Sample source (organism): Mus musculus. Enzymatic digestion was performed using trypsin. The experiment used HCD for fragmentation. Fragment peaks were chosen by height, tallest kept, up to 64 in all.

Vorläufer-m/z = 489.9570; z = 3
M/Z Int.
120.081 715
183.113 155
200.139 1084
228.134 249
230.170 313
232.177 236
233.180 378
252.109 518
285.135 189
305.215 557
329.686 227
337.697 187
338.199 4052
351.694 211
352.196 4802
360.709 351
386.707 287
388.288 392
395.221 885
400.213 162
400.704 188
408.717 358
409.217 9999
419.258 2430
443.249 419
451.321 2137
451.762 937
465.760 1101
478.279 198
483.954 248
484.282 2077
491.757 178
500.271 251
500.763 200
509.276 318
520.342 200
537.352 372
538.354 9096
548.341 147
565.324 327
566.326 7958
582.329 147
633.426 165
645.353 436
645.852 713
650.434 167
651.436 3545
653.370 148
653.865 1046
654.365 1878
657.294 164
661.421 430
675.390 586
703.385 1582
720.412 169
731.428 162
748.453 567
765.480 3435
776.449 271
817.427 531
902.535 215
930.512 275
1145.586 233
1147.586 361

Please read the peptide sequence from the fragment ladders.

Charge 3+ and m/z 489.9570 put the neutral mass of the precursor at 1466.849 Da.

y ladder, read from the C-terminal end, beginning with water plus a proton (19.018):
y1 451.321: +432.303 = K(+304.21)
y2 538.354: +87.033 = S
y3 651.436: +113.082 = L/I
y4 765.480: +114.044 = N
y5 902.535: +137.055 = H
From the last y ion up to MH+: 565.32 = a mass that would fit F + N, after taking off the terminal +304.21

The b ions, taken from the N-terminus, build up from a proton (1.007):
b1 419.258: +418.251 = N with the terminal +304.21
b2 566.326: +147.068 = F
b3 703.385: +137.059 = H
b4 817.427: +114.042 = N
b5 930.512: +113.085 = L/I
Last b ion to MH+ minus water: 519.33 = a mass that would fit K(+304.21) + S

The sequence assigned to this spectrum is (tmtpro)-NFHNISK(tmtpro), and its computed mass is 1466.849 Da. The steps do not tell L from I, so the letters chosen there are not shown by the ladders.

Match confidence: 99%
Ions assigned:
Imm-F 120.08
internal NI-CO 200.14
internal NI 228.13
internal HN 252.11
internal FH 285.14
cleaved tag 305.22
b3++ 352.20
b4-H2O++ 400.21
b4-NH3++ 400.70
b4++ 409.22
b1 419.26
y1 451.32
b5++ 465.76
prec-H2O+++ 483.95
prec-NH3+++ 484.28
b6-H2O++ 500.27
b6-NH3++ 500.76
b6++ 509.28
y2-H2O 520.34
y2 538.35
b2 566.33
y3-H2O 633.43
y3 651.44
a3 675.39
b3 703.39
y4-NH3 748.45
y4 765.48
b4 817.43
y5 902.54
b5 930.51